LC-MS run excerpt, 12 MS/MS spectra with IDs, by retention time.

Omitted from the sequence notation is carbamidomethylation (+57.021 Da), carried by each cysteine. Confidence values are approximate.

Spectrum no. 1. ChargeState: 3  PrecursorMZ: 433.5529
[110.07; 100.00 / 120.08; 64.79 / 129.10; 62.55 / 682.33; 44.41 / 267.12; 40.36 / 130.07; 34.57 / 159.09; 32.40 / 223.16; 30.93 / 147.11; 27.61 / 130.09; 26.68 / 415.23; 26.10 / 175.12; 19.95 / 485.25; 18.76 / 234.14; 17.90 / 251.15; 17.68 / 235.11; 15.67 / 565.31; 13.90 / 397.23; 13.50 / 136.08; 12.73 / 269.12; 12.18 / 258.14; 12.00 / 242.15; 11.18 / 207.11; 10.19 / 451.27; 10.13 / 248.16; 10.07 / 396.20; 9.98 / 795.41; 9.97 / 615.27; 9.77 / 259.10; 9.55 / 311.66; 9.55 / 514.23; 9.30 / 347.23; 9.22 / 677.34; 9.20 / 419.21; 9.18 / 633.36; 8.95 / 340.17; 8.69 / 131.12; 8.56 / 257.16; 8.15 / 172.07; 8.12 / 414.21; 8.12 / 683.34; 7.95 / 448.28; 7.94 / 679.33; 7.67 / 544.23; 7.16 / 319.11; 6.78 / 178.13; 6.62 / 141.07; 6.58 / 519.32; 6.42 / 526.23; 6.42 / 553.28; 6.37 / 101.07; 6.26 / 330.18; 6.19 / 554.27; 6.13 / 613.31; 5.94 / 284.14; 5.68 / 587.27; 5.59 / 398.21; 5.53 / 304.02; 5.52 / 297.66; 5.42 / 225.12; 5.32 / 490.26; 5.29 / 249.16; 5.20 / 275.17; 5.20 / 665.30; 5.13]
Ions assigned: 110.07: imm H, 129.10: y1-H2O, 130.09: y1-NH3, 136.08: imm Y, 147.11: y1, 159.09: imm W, 223.16: a2, 248.16: y2, 251.15: b2, 311.66: b5++, 340.17: b6++, 396.20: b3-H2O, 414.21: b3, 485.25: b4, 677.34: y5, 679.33: b6
Proposed sequence: HIYAHGWWTK
Est. probability: 0.99
Modifications: none
Intensity explained: 40%
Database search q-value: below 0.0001

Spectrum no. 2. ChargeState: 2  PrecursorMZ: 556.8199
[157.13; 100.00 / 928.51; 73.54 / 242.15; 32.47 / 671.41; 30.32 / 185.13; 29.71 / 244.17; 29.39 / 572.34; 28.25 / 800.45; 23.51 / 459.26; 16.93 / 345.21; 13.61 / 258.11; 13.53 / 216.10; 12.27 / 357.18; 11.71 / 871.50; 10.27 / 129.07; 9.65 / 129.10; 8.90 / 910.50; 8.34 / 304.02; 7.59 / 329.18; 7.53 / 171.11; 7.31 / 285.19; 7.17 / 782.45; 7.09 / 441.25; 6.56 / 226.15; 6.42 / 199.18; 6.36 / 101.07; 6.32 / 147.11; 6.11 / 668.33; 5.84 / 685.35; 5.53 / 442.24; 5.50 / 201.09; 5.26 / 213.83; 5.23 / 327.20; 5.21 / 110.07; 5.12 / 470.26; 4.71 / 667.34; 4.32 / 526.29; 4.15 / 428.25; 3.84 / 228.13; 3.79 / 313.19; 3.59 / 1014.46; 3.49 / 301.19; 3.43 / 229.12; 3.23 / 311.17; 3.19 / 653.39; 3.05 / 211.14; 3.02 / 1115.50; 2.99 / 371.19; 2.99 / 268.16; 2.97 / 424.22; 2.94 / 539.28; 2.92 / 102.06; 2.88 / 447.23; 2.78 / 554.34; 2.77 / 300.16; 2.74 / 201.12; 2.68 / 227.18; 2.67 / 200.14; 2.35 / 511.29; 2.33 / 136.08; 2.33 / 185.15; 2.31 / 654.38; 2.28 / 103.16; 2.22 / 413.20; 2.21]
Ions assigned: 101.07: GA-CO internal, 102.06: imm E, 129.07: GA internal, 129.10: y1-H2O, 147.11: y1, 157.13: a2, 171.11: LG internal, 185.13: b2, 200.14: IN-CO internal, 201.09: AE internal, 201.12: EV-CO internal, 216.10: NT internal, 226.15: y2-H2O, 228.13: IN internal, 229.12: EV internal, 242.15: b3, 244.17: y2, 258.11: GAE internal, 285.19: a4, 300.16: AEV internal, 311.17: INT-H2O internal, 313.19: b4, 327.20: y3-H2O, 329.18: INT internal, 345.21: y3, 357.18: GAEV internal, 371.19: LGAE internal, 424.22: b5-H2O, 428.25: VINT internal, 441.25: y4-H2O, 459.26: y4, 572.34: y5, 653.39: y6-H2O, 654.38: b7, 671.41: y6, 782.45: y7-H2O, 800.45: y7, 871.50: y8, 910.50: y9-H2O, 928.51: y9
Proposed sequence: ALGAEVINTPK
Est. probability: 0.99
Modifications: none
Intensity explained: 86%
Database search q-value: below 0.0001

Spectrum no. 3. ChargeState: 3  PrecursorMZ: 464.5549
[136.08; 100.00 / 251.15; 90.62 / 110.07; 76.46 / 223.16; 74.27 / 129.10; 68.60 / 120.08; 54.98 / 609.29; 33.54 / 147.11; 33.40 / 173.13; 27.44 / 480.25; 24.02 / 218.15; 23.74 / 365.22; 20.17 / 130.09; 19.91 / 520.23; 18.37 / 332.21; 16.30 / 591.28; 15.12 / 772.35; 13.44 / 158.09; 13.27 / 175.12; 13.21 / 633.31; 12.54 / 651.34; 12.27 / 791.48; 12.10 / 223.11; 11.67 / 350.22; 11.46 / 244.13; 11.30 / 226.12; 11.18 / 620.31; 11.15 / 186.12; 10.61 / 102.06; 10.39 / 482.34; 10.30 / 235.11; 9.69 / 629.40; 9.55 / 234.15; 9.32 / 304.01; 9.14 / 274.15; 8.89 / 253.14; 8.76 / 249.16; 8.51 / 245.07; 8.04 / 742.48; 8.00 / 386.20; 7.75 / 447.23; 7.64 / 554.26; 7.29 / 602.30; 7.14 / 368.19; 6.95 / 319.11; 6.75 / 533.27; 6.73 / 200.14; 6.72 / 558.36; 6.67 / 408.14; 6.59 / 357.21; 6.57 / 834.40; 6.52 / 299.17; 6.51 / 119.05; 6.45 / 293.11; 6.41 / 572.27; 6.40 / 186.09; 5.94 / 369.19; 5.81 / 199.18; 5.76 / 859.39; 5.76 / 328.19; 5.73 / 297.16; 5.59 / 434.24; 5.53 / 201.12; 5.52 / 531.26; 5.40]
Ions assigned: 102.06: imm E, 120.08: b3-H2O++, 129.10: y1-H2O, 130.09: y1-NH3, 136.08: imm Y, 147.11: y1, 200.14: y2-H2O, 201.12: y2-NH3, 218.15: y2, 365.22: y3, 368.19: b4-H2O, 386.20: b4, 408.14: YED internal, 480.25: y4, 533.27: b5, 591.28: y5-H2O, 602.30: b6-H2O, 609.29: y5, 620.31: b6, 772.35: y6, 859.39: y7
Proposed sequence: AGKEFSYEDFAK
Est. probability: 0.99
Modifications: none
Intensity explained: 44%
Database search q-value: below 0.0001

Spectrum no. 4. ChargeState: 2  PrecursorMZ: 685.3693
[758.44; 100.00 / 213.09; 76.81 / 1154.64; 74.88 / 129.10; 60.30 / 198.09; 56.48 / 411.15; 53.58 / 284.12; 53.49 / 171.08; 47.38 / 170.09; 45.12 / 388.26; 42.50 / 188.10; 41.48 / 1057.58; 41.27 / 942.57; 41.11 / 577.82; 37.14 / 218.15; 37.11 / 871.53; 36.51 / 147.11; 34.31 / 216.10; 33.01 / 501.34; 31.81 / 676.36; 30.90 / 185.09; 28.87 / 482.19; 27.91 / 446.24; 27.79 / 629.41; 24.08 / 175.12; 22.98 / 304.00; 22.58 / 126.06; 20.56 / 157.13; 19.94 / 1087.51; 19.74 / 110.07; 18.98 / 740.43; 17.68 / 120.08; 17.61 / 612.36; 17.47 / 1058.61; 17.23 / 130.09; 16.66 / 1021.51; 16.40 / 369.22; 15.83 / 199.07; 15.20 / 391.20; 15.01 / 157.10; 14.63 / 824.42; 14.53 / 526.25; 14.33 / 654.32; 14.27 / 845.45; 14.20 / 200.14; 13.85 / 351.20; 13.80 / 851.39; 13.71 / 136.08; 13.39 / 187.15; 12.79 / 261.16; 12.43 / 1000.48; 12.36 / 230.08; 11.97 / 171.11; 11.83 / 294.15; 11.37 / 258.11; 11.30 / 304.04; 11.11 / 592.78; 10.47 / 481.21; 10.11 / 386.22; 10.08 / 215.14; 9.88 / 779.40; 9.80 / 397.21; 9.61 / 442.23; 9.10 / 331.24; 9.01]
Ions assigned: 129.10: y1-H2O, 130.09: y1-NH3, 147.11: y1, 157.10: SP-CO internal, 171.11: IG internal, 185.09: SP internal, 188.10: a2, 198.09: b2-H2O, 199.07: b2-NH3, 200.14: y2-H2O, 213.09: PD internal, 216.10: b2, 218.15: y2, 258.11: EQ internal, 284.12: PDA internal, 331.24: y3, 388.26: y4, 397.21: PDAI internal, 411.15: b4-NH3, 481.21: b5-H2O, 482.19: b5-NH3, 501.34: y5, 526.25: PDAIE internal, 577.82: y11++, 612.36: y6-NH3, 676.36: p-H2O++, 740.43: y7-H2O, 758.44: y7, 851.39: b8-H2O, 871.53: y8, 942.57: y9, 1021.51: b10-H2O, 1057.58: y10, 1154.64: y11
Proposed sequence: QSPDAIEQIGIAK
Est. probability: 0.99
Modifications: none
Intensity explained: 68%
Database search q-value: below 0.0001

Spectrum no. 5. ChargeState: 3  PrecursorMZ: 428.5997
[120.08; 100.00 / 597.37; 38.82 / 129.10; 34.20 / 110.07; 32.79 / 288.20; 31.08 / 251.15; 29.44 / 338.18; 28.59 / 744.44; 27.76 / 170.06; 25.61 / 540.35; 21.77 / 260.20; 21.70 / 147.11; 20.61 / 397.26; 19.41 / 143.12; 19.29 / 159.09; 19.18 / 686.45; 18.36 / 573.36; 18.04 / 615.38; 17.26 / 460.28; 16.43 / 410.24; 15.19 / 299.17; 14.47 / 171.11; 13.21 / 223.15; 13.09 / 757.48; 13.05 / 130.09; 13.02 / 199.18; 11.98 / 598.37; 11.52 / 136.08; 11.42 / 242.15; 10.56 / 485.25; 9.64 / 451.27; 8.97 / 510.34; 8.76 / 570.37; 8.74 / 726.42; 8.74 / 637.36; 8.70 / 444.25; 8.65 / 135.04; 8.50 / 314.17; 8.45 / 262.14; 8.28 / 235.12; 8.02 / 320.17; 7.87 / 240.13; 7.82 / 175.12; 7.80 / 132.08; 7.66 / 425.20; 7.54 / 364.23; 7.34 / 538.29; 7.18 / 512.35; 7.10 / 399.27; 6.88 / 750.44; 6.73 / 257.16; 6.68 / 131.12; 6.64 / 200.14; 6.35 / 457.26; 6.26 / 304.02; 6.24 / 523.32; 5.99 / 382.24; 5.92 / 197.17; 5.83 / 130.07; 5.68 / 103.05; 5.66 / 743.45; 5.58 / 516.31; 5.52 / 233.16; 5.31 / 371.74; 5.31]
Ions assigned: 110.07: imm H, 120.08: b2-H2O++, 129.10: y1-H2O, 130.09: y1-NH3, 147.11: y1, 240.13: b2-NH3, 257.16: b2, 260.20: y2, 299.17: QGI internal, 320.17: SLH-H2O internal, 338.18: SLH internal, 364.23: LHL internal, 397.26: y3, 410.24: b4-NH3, 451.27: SLHL internal, 485.25: FSLH internal, 510.34: y4, 523.32: b5-NH3, 540.35: b5, 597.37: y5, 726.42: y6-H2O, 744.44: y6
Proposed sequence: KQGILFSLHLK
Est. probability: 0.99
Modifications: none
Intensity explained: 50%
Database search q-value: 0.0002
Likely interfering peptide: VAIIAELK, 2+, precursor 428.78. Ions: 171.11: b2, 460.28: y4, 573.36: y5, 686.45: y6, 757.48: y7

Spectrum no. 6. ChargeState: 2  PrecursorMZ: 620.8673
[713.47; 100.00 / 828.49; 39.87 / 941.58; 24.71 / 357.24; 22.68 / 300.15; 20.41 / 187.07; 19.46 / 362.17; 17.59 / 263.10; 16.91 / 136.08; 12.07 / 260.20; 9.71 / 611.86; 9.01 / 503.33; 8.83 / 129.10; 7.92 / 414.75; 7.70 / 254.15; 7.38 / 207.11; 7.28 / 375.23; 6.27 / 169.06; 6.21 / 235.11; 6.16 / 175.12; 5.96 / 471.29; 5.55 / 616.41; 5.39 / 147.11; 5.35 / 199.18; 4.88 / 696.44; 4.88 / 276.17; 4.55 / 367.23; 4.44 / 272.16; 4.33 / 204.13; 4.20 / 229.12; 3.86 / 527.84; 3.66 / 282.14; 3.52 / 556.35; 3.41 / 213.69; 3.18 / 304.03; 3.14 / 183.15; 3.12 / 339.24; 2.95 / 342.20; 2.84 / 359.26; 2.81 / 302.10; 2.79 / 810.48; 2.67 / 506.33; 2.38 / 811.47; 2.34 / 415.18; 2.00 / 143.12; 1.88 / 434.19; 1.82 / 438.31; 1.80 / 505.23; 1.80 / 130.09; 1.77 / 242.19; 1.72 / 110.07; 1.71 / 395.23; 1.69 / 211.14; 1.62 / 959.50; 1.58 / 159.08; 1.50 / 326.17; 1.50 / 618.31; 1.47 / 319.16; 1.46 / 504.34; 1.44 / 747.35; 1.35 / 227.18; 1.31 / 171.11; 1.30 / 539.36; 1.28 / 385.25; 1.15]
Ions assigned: 143.12: GI-CO internal, 159.08: a2, 169.06: b2-H2O, 171.11: GI internal, 175.12: y1, 183.15: PL-CO internal, 187.07: b2, 199.18: II-CO internal, 211.14: PL internal, 227.18: II internal, 229.12: ID internal, 242.19: LK internal, 272.16: a3, 276.17: y2, 282.14: b3-H2O, 300.15: b3, 326.17: IDP internal, 339.24: PLK internal, 342.20: IID internal, 357.24: y6++, 375.23: y3, 395.23: b4-H2O, 414.75: y7++, 438.31: PLKV internal, 471.29: y8++, 503.33: y4, 527.84: y9++, 539.36: PLKVT internal, 556.35: y10++, 611.86: p-H2O++, 616.41: y5, 696.44: y6-NH3, 713.47: y6, 810.48: y7-H2O, 811.47: y7-NH3, 828.49: y7, 941.58: y8
Proposed sequence: EGIIDPLKVTR
Est. probability: 0.99
Modifications: none
Intensity explained: 72%
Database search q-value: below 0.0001
Likely interfering peptide: AYNEGNHIVIEIADDGK, 3+, precursor 619.97. Ions: 147.11: y1, 204.13: y2, 235.11: b2, 319.16: y3, 434.19: y4, 505.23: y5, 618.31: y6, 747.35: y7, 959.50: y9

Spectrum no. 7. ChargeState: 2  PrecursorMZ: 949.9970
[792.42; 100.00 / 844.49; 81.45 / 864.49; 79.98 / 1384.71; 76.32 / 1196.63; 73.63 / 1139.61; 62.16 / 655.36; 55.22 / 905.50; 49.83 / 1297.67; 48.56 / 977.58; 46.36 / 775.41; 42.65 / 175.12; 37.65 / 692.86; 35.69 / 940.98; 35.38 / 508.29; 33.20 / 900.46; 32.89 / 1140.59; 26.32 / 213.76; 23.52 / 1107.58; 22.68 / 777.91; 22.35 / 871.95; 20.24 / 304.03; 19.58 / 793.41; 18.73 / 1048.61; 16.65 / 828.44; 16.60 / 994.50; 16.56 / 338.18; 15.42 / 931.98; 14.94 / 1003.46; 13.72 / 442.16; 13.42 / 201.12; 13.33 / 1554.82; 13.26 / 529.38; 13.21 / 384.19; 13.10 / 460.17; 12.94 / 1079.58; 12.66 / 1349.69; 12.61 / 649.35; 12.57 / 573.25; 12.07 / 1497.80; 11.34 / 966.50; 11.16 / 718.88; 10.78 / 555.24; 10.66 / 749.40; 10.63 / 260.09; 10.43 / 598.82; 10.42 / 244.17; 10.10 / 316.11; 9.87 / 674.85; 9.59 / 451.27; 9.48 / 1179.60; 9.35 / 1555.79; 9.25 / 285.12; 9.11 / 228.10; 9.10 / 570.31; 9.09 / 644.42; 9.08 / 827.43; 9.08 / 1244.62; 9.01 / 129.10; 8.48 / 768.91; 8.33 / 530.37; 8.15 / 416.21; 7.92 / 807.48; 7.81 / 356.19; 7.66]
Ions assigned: 129.10: a2, 175.12: y1, 201.12: LS internal, 338.18: y2, 384.19: b5-H2O, 451.27: y3, 508.29: y4, 570.31: y9++, 598.82: y10++, 649.35: y11++, 655.36: y5, 692.86: y12++, 749.40: y13++, 768.91: y14-H2O++, 777.91: y14++, 792.42: y6, 828.44: y15++, 871.95: y16++, 900.46: y17++, 905.50: y7, 940.98: p-H2O++, 966.50: a11, 994.50: b11, 1079.58: a12, 1107.58: b12, 1139.61: y9, 1179.60: y10-NH3, 1196.63: y10, 1244.62: b13, 1297.67: y11, 1384.71: y12, 1497.80: y13, 1554.82: y14
Proposed sequence: VGSTGLSTGPHLHFGLYR
Est. probability: 0.99
Modifications: none
Intensity explained: 61%
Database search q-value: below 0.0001

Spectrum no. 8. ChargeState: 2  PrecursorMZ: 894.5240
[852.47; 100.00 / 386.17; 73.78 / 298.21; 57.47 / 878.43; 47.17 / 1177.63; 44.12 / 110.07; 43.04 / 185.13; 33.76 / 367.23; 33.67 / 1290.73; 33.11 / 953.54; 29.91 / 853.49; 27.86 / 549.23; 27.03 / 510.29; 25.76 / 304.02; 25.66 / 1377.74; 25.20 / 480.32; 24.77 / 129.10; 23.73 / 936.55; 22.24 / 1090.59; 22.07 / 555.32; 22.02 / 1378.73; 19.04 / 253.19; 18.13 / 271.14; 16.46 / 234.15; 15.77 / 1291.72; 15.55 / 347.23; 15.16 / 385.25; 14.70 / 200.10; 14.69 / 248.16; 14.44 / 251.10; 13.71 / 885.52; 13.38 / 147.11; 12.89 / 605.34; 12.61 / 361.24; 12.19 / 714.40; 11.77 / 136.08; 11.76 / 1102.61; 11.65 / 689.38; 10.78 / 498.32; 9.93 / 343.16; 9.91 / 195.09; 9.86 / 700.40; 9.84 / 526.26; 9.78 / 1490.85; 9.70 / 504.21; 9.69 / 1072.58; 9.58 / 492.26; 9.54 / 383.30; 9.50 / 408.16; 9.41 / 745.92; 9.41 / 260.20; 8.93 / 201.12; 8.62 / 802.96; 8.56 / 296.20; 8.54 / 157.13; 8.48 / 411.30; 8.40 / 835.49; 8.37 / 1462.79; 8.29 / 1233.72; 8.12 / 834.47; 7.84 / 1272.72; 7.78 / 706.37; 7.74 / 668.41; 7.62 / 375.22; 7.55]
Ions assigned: 110.07: imm H, 129.10: y1-H2O, 147.11: y1, 157.13: a2, 185.13: b2, 195.09: GH internal, 201.12: IS internal, 248.16: y2, 298.21: b3, 361.24: y3, 383.30: a4, 385.25: AIIS internal, 411.30: b4, 480.32: b5-H2O, 492.26: PSIGH internal, 498.32: b5, 555.32: y5, 605.34: PSIGHI internal, 668.41: y6, 689.38: y13++, 714.40: b14++, 745.92: y14++, 834.47: y8-H2O, 835.49: b8, 885.52: p-H2O++, 936.55: b9, 953.54: y9, 1072.58: y10-H2O, 1090.59: y10, 1177.63: y11, 1233.72: b12, 1272.72: b13-H2O, 1290.73: b13, 1377.74: y13, 1490.85: y14
Proposed sequence: LAIISLSHTPSIGHITK
Est. probability: 0.99
Modifications: none
Intensity explained: 50%
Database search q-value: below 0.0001

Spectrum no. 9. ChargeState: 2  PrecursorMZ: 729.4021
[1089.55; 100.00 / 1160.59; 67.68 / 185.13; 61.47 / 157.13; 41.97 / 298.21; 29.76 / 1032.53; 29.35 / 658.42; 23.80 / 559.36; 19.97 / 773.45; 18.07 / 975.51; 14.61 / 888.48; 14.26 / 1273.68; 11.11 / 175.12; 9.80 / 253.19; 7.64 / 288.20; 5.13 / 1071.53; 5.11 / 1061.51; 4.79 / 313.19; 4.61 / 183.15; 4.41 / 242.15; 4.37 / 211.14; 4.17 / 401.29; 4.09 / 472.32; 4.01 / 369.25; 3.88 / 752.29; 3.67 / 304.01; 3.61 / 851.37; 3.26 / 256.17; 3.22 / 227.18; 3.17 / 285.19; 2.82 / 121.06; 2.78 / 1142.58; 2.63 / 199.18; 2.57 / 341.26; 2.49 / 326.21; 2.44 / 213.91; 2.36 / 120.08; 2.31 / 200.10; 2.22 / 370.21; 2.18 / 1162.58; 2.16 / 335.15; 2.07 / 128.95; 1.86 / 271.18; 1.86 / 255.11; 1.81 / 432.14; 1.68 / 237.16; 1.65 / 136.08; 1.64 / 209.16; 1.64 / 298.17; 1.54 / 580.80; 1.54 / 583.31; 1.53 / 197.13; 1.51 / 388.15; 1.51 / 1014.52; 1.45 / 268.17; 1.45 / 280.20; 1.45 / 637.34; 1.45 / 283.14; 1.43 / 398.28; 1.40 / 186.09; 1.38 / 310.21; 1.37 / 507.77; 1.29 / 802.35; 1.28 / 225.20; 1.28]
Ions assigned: 157.13: a2, 175.12: y1, 185.13: b2, 186.09: AGG internal, 199.18: LL-CO internal, 227.18: LL internal, 242.15: LAG internal, 271.18: y2-NH3, 280.20: b3-H2O, 288.20: y2, 298.21: b3, 369.25: b4, 401.29: y3, 472.32: y4, 507.77: y10-H2O++, 559.36: y5, 580.80: y12++, 637.34: y13++, 658.42: y6, 773.45: y7, 888.48: y8, 975.51: y9, 1014.52: y10-H2O, 1032.53: y10, 1089.55: y11, 1142.58: y12-H2O, 1160.59: y12, 1273.68: y13
Proposed sequence: ALLAGGSDDVSAIIR
Est. probability: 0.99
Modifications: none
Intensity explained: 84%
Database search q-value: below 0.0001

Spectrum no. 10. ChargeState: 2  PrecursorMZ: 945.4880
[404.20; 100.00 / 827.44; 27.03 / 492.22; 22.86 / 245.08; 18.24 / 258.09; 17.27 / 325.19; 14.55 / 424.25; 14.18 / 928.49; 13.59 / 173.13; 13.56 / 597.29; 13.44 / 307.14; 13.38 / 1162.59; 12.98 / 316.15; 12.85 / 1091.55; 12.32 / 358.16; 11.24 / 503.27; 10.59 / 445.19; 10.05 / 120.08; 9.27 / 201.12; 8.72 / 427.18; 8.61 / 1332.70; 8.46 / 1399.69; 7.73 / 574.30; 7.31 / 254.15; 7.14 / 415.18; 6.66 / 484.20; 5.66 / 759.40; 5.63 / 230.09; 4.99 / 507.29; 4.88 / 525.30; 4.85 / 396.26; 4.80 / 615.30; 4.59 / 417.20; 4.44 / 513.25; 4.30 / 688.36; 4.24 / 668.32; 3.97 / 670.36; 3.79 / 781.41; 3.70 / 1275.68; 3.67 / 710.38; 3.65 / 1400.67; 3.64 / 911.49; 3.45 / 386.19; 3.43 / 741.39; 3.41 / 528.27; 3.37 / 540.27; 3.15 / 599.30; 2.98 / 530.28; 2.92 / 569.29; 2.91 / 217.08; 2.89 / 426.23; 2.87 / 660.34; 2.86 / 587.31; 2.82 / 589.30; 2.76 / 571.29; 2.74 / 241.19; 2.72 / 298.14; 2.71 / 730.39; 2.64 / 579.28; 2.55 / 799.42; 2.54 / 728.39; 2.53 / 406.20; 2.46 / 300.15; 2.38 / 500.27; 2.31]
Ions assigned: 173.13: a2, 201.12: b2, 217.08: DE-CO internal, 230.09: PC-CO internal, 245.08: DE internal, 254.15: PGV internal, 258.09: PC internal, 298.14: b3-H2O, 300.15: ELG internal, 307.14: y2, 316.15: b3, 325.19: PGVA internal, 358.16: IDE internal, 404.20: y3, 415.18: DELG internal, 417.20: a4, 424.25: PGVAV internal, 427.18: b4-H2O, 445.19: b4, 503.27: y4, 540.27: b5-H2O, 574.30: y5, 597.29: b6-H2O, 615.30: b6, 730.39: y7, 781.41: b8-H2O, 799.42: b8, 827.44: y8, 928.49: y9, 1091.55: y10, 1162.59: y11, 1275.68: y12, 1332.70: y13
Proposed sequence: SIDELGLAYTPGVAVPCK
Est. probability: 0.99
Modifications: only the fixed ones
Intensity explained: 74%
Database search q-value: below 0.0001

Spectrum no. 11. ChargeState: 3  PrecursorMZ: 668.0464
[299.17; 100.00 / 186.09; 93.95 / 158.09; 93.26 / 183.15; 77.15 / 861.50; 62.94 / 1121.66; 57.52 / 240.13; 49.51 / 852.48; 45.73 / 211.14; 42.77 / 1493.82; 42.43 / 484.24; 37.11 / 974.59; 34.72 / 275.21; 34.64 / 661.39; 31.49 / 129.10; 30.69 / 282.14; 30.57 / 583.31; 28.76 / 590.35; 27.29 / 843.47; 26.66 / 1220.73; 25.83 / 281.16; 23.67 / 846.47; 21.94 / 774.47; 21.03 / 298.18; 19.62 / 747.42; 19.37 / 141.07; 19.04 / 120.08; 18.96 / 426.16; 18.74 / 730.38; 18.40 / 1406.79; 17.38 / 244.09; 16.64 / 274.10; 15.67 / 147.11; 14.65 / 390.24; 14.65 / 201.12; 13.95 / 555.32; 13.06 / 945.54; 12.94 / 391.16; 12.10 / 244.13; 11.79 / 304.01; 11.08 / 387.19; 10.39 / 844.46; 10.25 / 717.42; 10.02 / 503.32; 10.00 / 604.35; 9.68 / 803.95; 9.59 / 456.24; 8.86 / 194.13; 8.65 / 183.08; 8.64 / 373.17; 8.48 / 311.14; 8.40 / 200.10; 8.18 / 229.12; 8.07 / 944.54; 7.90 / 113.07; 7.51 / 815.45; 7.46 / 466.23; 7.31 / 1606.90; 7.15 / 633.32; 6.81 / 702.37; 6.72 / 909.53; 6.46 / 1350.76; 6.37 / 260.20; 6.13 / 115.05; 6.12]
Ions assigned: 120.08: imm F, 129.10: y1-H2O, 147.11: y1, 158.09: a2, 183.15: LP-CO internal, 186.09: b2, 201.12: LS internal, 211.14: LP internal, 229.12: EV internal, 244.13: DK internal, 274.10: SGE internal, 275.21: y2, 281.16: b3-H2O, 282.14: b3-NH3, 298.18: PLS internal, 299.17: b3, 373.17: SGEV internal, 387.19: LSGE internal, 390.24: y3, 484.24: PLSGE internal, 503.32: y4, 583.31: PLSGEV internal, 590.35: y5, 661.39: y6, 747.42: y14++, 774.47: y7, 803.95: y15++, 843.47: y16-H2O++, 852.48: y16++, 861.50: y8, 944.54: y18++, 974.59: y9, 1121.66: y10, 1220.73: y11, 1406.79: y13, 1493.82: y14, 1606.90: y15
Proposed sequence: NALPLSGEVFLSLASLDKK
Est. probability: 0.99
Modifications: none
Intensity explained: 78%
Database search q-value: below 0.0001

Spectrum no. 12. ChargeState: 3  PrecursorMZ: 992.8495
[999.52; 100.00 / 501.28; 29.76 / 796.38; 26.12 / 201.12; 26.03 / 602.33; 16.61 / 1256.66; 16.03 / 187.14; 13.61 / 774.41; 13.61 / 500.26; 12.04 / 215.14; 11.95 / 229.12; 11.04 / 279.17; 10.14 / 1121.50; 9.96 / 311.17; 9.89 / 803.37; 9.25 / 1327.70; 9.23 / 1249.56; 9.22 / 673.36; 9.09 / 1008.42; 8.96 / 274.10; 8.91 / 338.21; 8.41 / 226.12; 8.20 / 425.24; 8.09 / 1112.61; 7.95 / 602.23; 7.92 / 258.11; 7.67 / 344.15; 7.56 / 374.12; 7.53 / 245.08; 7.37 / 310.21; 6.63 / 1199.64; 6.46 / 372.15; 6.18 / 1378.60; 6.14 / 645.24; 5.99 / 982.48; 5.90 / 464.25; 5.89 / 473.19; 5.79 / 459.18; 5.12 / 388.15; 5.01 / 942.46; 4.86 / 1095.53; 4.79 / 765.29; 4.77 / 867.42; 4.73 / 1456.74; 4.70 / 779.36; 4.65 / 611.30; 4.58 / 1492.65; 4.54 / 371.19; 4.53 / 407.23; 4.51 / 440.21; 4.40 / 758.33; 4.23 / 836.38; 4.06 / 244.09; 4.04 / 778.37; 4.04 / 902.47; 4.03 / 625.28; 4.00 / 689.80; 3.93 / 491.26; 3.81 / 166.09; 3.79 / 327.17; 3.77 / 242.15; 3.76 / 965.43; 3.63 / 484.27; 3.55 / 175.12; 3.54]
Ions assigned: 175.12: y1, 201.12: IS internal, 226.12: PQ internal, 229.12: DI internal, 242.15: LQ internal, 244.09: EN internal, 258.11: QE internal, 274.10: SGE internal, 310.21: a3, 327.17: PQT internal, 338.21: b3, 371.19: LQE internal, 372.15: GENA internal, 388.15: SGEN internal, 407.23: b4-H2O, 425.24: b4, 464.25: b5-H2O, 491.26: y9-H2O++, 500.26: y9++, 501.28: y4, 602.33: y5, 611.30: b6, 673.36: y6, 774.41: y7, 778.37: b8-H2O, 779.36: b8-NH3, 796.38: b8, 867.42: b9, 902.47: y8, 965.43: b10-NH3, 999.52: y9, 1095.53: b11, 1112.61: y10, 1199.64: y11, 1256.66: y12, 1327.70: y13, 1456.74: y14
Proposed sequence: [Gln->pyro-Glu]-QLISGENAADILALQEAGSLPQTATPTQR
Est. probability: 0.99
Modifications: cyclisation to pyroglutamate on the N-terminus
Intensity explained: 69%
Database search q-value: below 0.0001

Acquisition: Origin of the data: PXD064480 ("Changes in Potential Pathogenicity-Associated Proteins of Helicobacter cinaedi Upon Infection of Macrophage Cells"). Species: Helicobacter cinaedi CCUG 18818 = ATCC BAA-847. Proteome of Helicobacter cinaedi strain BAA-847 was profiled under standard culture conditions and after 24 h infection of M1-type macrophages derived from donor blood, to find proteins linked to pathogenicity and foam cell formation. Conditions of this sample: strain: ATCC BAA-847. Proteins were cut into peptides with trypsin. Measured on Q Exactive HF.